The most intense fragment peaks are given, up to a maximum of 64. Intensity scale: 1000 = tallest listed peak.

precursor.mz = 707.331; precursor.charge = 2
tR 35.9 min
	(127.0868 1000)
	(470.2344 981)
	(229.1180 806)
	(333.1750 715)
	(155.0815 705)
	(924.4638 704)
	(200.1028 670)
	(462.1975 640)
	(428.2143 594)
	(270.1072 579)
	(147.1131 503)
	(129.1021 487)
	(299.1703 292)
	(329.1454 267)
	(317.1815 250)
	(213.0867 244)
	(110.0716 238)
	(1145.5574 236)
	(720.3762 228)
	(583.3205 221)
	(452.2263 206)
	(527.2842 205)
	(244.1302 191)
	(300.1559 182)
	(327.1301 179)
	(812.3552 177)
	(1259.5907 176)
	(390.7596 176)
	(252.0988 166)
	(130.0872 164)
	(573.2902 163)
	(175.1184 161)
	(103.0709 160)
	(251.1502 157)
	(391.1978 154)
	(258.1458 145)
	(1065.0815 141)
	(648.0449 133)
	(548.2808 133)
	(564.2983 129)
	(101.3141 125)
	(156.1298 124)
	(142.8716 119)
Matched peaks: 147.11 = y1 +K | 333.18 = y3 +GE | 470.23 = y4 +H | 583.32 = y5 +L | 720.38 = y6 +H | 924.46 = y8 +GF | 1259.59 = y11 +N(deam)GY | 155.08 = b2 +GP | 270.11 = b3 +N(deam) | 327.13 = b4 +G | 129.10 = y1-H2O | 130.09 = y1-NH3 | 258.15 = y2-H2O | 452.23 = y4-H2O | 252.10 = b3-H2O | 127.09 = a2 | 213.09 = int PN(deam) | 251.15 = int HL | 110.07 = imm(H)
Match: GPN(deam)GYGFHLHGEK, 0.99
PTMs: deamidation on N3 | Matched intensity: 56% | Bond coverage: 9 of 12 | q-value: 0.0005 | Organism: Homo sapiens | Order not fixed by the main ion series: G1-P2, G6-F7, G11-E12

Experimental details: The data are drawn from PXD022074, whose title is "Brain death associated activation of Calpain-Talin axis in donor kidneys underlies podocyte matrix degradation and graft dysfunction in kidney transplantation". Organism(s): Homo sapiens. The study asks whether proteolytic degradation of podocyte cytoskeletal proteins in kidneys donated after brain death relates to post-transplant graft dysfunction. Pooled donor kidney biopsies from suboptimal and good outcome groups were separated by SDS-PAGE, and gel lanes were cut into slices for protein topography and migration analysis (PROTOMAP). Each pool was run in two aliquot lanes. Sample conditions: run type: fraction series; material: kidney cortex biopsy, pooled; fraction: gel slice 14. Enzyme: trypsin. The mass spectrometer was Q Exactive HF.